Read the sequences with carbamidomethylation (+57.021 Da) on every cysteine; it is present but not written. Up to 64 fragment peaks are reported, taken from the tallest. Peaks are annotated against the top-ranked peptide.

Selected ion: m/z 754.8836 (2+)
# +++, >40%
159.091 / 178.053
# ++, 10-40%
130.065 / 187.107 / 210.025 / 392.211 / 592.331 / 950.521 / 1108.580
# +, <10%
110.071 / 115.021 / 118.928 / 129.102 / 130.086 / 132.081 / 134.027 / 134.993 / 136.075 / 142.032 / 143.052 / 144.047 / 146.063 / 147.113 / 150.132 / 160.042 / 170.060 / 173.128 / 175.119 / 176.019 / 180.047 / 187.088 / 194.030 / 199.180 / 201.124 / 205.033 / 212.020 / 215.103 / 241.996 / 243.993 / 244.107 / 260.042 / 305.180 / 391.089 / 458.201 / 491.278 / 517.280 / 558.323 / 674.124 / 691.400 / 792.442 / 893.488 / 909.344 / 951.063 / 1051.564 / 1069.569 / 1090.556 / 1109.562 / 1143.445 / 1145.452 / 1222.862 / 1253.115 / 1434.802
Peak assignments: y1 at 147.113 | y3 at 305.180 | y4 at 392.211 | y5 at 491.278 | y6 at 592.331 | y7 at 691.400 | y8 at 792.442 | y9 at 893.488 | y10 at 950.521 | y11 at 1051.564 | y12 at 1108.580 | b2 at 215.103 | b4 at 458.201 | y1-H2O at 129.102 | y1-NH3 at 130.086 | y2-NH3 at 201.124 | y11-H2O++ at 517.280 | y12-H2O at 1090.556 | a2 at 187.107 | internal WG at 244.107 | imm W at 159.091
Hits:
  DVWGTGTTVTVSSAK	99%
Modified residues: none
Molecular formula: C65H105N17O24
Calculated monoisotopic mass: 1507.7518 Da
Matched intensity: 50%
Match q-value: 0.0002
Precursor neutral mass: 1507.753 Da
Termini: one end was not made by the enzyme

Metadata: In terms of species, the sample is from Mus musculus. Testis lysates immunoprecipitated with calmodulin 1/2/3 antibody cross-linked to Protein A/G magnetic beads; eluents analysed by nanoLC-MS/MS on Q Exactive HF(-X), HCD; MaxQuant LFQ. Sample conditions: strain: C57BL/6J; material: testis; time: 8 weeks of age; extract: calmodulin immunoprecipitation eluate. Peptides were produced with trypsin as the protease. For these measurements the instrument was Q Exactive HF. The peak lists were processed by MaxQuant, which moves fragments of known charge to their 1+ m/z.